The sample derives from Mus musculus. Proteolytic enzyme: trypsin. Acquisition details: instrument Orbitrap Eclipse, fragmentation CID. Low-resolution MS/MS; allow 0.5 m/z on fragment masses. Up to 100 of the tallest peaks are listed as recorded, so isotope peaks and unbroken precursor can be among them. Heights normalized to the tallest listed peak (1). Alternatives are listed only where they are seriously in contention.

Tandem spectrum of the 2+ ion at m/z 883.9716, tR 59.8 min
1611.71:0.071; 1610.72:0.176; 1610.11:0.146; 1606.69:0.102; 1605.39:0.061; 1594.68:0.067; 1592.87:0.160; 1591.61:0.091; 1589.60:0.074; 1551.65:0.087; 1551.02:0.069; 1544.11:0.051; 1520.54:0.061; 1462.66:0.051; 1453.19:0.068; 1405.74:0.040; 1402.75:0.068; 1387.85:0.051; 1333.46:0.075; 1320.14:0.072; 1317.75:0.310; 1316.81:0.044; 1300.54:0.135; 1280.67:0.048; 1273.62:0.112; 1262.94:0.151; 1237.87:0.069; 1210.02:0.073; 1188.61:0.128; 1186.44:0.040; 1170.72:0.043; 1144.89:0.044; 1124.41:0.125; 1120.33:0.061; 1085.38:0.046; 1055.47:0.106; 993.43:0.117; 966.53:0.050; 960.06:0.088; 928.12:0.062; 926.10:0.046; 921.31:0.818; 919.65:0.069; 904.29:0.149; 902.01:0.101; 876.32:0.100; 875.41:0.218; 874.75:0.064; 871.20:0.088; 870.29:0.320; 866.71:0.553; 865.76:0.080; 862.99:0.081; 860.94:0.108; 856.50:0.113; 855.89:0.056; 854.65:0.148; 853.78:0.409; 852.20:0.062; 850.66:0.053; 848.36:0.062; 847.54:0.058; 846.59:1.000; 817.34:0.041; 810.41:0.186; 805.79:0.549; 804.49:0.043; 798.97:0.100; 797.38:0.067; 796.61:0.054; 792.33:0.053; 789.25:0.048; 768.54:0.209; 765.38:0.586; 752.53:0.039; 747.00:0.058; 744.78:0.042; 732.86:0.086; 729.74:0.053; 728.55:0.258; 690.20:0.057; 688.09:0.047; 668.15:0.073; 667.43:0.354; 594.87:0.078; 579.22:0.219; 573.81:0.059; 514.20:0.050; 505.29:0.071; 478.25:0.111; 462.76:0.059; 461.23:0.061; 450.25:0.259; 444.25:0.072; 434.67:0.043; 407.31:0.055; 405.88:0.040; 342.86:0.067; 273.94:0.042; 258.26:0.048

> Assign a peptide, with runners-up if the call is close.
1. [+304.2071]-EALIDRGEEFAGR (0.99)

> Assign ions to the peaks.
450.25	y4
579.22	y5
765.38	y7
921.31	y8
461.23	y8 2+
667.43	y12 2+
505.29	b2
846.59	b5
1188.61	b8
1317.75	b9
732.86	b10 2+
768.54	b11 2+
1592.87	b12
1170.72	b8-H2O
847.54	b5 isotope